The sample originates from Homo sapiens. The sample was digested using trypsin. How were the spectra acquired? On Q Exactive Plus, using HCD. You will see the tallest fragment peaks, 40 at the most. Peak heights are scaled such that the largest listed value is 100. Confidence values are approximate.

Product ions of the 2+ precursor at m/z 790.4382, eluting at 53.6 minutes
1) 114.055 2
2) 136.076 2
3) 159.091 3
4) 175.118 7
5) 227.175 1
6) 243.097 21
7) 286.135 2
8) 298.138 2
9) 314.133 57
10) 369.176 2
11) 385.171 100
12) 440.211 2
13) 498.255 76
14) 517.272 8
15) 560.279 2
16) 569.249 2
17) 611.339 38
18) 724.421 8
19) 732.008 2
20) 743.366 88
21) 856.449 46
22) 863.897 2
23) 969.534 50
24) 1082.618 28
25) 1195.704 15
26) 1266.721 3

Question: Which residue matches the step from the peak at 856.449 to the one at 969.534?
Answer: Taking the difference yields 113.085, in agreement with leucine or isoleucine (L/I), residue mass 113.084.

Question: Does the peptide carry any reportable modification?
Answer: Yes. On the peptide: acetylation on the N-terminus.

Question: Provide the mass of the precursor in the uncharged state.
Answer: Neutral mass: 1578.862 Da; formula: (m/z − 1.00728) × 2.

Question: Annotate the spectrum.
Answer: 385.171 [b4+] | 743.366 [y7+] | 498.255 [b5+] | 314.133 [b3+] | 969.534 [y9+] | 856.449 [y8+] | 611.339 [b6+] | 1082.618 [y10+] | 243.097 [b2+] | 1195.704 [y11+] | 724.421 [b7+] | 517.272 [y5+] | 175.118 [y1+] | 286.135 [a3+] | 114.055 [b1+] | 440.211 [PEAAA internal] | 369.176 [PEAA internal] | 298.138 [PEA internal] | 227.175 [LL internal]

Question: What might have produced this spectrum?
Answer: [+42.0106]-AEAALLLLPEAAAER (prob. 99%)

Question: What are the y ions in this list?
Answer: y1, y5, y7, y8, y9, y10 and y11.